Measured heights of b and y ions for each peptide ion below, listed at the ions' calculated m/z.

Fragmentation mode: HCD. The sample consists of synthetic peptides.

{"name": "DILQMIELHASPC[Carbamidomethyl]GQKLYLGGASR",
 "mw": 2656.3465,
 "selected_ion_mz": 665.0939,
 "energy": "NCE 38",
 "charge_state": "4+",
 "ions": [[1493.753, 0.135, "y_14"], [1406.721, 0.188, "y_13"], [1149.637, 0.085, "y_11"], [1094.554, 0.118, "y_20^2"], [972.491, 0.134, "y_18^2"], [964.557, 0.169, "y_9"], [907.970, 0.114, "y_17^2"], [851.428, 0.347, "y_16^2"], [836.462, 0.611, "y_8"], [782.899, 0.234, "y_15^2"], [747.380, 0.317, "y_14^2"], [723.378, 1.000, "y_7"], [703.864, 0.417, "y_13^2"], [686.358, 0.147, "y_19^3"], [655.338, 0.142, "y_12^2"], [567.955, 0.082, "y_16^3"], [560.315, 0.599, "y_6"], [482.782, 0.060, "y_9^2"], [447.231, 0.703, "y_5"], [390.210, 0.097, "y_4"], [342.202, 0.200, "b_3"], [333.188, 0.077, "y_3"], [322.191, 0.088, "y_9^3"], [262.151, 0.054, "y_2"], [229.118, 0.950, "b_2"], [175.119, 0.436, "y_1"]]}

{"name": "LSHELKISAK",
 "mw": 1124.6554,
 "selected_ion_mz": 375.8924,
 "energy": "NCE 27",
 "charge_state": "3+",
 "ions": [[788.488, 0.173, "y_7"], [708.404, 0.048, "b_6"], [659.445, 0.079, "y_6"], [580.309, 0.069, "b_5"], [546.361, 0.068, "y_5"], [506.793, 1.000, "y_9^2"], [490.282, 0.024, "b_9^2"], [467.225, 0.151, "b_4"], [463.277, 0.432, "y_8^2"], [454.764, 0.045, "b_8^2"], [418.266, 0.177, "y_4"], [411.248, 0.021, "b_7^2"], [394.747, 0.013, "y_7^2"], [354.706, 0.035, "b_6^2"], [330.226, 0.075, "y_6^2"], [305.182, 0.183, "y_3"], [273.684, 0.018, "y_5^2"], [218.150, 0.072, "y_2"], [209.637, 0.025, "y_4^2"], [201.123, 0.074, "b_2"], [147.113, 0.134, "y_1"]]}

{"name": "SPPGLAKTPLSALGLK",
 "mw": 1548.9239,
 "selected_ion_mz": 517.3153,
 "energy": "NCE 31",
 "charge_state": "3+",
 "ions": [[1268.794, 0.002, "y_13"], [1211.772, 0.002, "y_12"], [1098.688, 0.061, "y_11"], [1027.651, 0.078, "y_10"], [899.556, 0.210, "y_9"], [798.508, 0.373, "y_8"], [752.430, 0.017, "b_8"], [731.953, 0.020, "y_15^2"], [701.456, 0.063, "y_7"], [683.427, 1.000, "y_14^2"], [651.382, 0.012, "b_7"], [634.900, 0.120, "y_13^2"], [606.390, 0.027, "y_12^2"], [588.372, 0.158, "y_6"], [549.848, 0.018, "y_11^2"], [523.287, 0.020, "b_6"], [514.329, 0.014, "y_10^2"], [501.340, 0.039, "y_5"], [452.250, 0.022, "b_5"], [450.282, 0.043, "y_9^2"], [430.302, 0.041, "y_4"], [425.245, 0.002, "b_9^2"], [399.758, 0.151, "y_8^2"], [339.166, 0.006, "b_4"], [317.218, 0.072, "y_3"], [282.145, 0.024, "b_3"], [260.197, 0.024, "y_2"], [185.092, 0.249, "b_2"], [147.113, 0.060, "y_1"]]}

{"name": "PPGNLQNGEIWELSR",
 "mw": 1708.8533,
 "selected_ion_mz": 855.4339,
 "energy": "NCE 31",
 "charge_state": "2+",
 "ions": [[1612.808, 0.065, "y_14"], [1535.749, 0.007, "b_14"], [1515.755, 0.106, "y_13"], [1458.734, 0.037, "y_12"], [1344.691, 0.115, "y_11"], [1335.633, 0.060, "b_12"], [1231.607, 0.310, "y_10"], [1206.590, 0.037, "b_11"], [1103.548, 0.384, "y_9"], [1020.511, 0.120, "b_10"], [989.505, 0.298, "y_8"], [932.484, 0.063, "y_7"], [907.427, 0.104, "b_9"], [806.908, 1.000, "y_14^2"], [803.441, 0.224, "y_6"], [778.384, 0.007, "b_8"], [758.381, 0.013, "y_13^2"], [721.363, 0.048, "b_7"], [690.357, 0.228, "y_5"], [672.849, 0.006, "y_11^2"], [616.307, 0.006, "y_10^2"], [607.320, 0.099, "b_6"], [504.278, 0.118, "y_4"], [479.261, 0.101, "b_5"], [375.235, 0.192, "y_3"], [366.177, 0.128, "b_4"], [262.151, 0.102, "y_2"], [252.134, 0.037, "b_3"], [195.113, 0.035, "b_2"], [175.119, 0.118, "y_1"]]}

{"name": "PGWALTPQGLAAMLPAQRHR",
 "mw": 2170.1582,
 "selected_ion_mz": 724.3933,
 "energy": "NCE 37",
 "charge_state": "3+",
 "ions": [[1150.626, 0.082, "y_10"], [1037.560, 0.215, "y_19^2"], [916.010, 0.221, "y_17^2"], [880.491, 0.209, "y_16^2"], [823.949, 0.354, "y_15^2"], [773.425, 1.000, "y_14^2"], [764.427, 0.184, "y_6"], [525.282, 0.145, "b_5"], [412.198, 0.277, "b_4"], [341.161, 0.225, "b_3"], [175.119, 0.409, "y_1"], [155.081, 0.210, "b_2"]]}

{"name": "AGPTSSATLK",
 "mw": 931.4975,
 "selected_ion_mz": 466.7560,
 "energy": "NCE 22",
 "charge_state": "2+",
 "ions": [[804.446, 0.044, "y_8"], [707.393, 0.062, "y_7"], [606.346, 0.068, "y_6"], [519.314, 0.024, "y_5"], [431.237, 0.159, "y_9^2"], [402.727, 1.000, "y_8^2"], [327.166, 0.024, "b_4"], [226.119, 0.024, "b_3"], [147.113, 0.032, "y_1"], [129.066, 0.038, "b_2"]]}